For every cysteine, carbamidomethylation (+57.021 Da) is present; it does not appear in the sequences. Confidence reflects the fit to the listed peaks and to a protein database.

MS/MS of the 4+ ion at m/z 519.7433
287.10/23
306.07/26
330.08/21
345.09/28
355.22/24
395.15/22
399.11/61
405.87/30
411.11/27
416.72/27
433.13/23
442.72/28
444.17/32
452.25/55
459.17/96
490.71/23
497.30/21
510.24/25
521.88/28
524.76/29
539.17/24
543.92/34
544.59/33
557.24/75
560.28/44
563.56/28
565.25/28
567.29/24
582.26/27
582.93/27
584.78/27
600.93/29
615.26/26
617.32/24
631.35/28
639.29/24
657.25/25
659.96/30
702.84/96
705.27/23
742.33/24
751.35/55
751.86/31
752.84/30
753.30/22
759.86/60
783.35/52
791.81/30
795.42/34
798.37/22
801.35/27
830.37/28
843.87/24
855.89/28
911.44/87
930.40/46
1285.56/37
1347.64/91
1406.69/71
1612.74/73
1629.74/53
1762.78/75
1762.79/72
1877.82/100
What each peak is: 452.25 y4; 783.35 y7 +DES; 911.44 y8 +K; 524.76 y9++ +H; 560.28 y10++ +A; 1347.64 y12 +DL; 702.84 y13++ +G; 759.86 y14++ +N; 1762.79 y16 +DE; 1877.82 y17 +D; 751.35 y14-NH3++; 1629.74 y15-H2O; 930.40 y17-H2O++
Top candidate: VVDDENGDLAHKDESFASK
Posterior probability: 99%
Other candidates: none
Modifications: none; Formula: C87H134N24O35; Monoisotopic mass: 2074.9443 Da; Precursor mass error: -0.1 ppm; Explained intensity: 34%; Bonds covered: 10 of 18; Protein match: Beta-barrel assembly machine (BAM) protein BamF (bamF, A0A0H3C6G4); Position in protein: 111-129; Protein's organism: Caulobacter vibrioides; Peptide ends: one end was not made by the enzyme; Order not shown by the fragments: D4-E5, D8-L9, D13-S15, F16-K19

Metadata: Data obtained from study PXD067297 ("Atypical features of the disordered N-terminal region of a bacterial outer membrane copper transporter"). Organism: Caulobacter vibrioides NA1000. The proteins underwent trypsin digestion. Which instrument? timsTOF Pro.